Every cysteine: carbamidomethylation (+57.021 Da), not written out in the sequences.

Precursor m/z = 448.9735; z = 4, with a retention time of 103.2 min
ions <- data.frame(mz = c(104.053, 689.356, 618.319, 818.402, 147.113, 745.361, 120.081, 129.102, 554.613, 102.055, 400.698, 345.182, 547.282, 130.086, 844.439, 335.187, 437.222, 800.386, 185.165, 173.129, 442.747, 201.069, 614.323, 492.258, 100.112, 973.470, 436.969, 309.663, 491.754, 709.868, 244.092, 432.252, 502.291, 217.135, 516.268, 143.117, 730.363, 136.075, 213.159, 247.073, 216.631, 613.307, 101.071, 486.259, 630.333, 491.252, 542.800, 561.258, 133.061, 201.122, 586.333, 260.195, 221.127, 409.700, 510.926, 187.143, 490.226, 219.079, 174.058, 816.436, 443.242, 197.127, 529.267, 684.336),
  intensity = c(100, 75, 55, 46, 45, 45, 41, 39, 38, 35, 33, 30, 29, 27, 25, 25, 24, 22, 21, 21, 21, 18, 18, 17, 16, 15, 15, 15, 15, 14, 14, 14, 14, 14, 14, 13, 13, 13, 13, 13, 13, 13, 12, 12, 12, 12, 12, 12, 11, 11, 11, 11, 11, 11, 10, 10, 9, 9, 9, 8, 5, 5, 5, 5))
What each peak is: 147.113 is y1+, 432.252 is y3+, 216.631 is y3++, 547.282 is y4+, 618.319 is y5+, 309.663 is y5++, 689.356 is y6+, 345.182 is y6++, 818.402 is y7+, 409.700 is y7++, 709.868 is y12++, 516.268 is y13+++, 554.613 is y14+++, 247.073 is b2+, 745.361 is b6+, 129.102 is y1-H2O+, 130.086 is y1-NH3+, 529.267 is y4-H2O+, 800.386 is y7-H2O+, 400.698 is y7-H2O++, 219.079 is a2+, 244.092 is internal-DQ, 101.071 is Imm-Q, 102.055 is Imm-E, 104.053 is Imm-M
ID: MDQLRTMVEAADREK (very strong)
Precursor mass error: +2.3 ppm
Species: Homo sapiens
Order not shown by the fragments: L4-T6, M7-V8, R13-E14

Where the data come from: Organism(s): Homo sapiens. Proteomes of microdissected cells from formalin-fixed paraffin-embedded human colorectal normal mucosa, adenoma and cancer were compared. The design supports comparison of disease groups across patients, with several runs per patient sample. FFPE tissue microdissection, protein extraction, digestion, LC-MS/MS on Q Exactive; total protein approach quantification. Conditions of this sample: material: colorectal tissue, microdissected cells (FFPE); clinical group: adenoma. Protease: trypsin. Peptides were fragmented with HCD.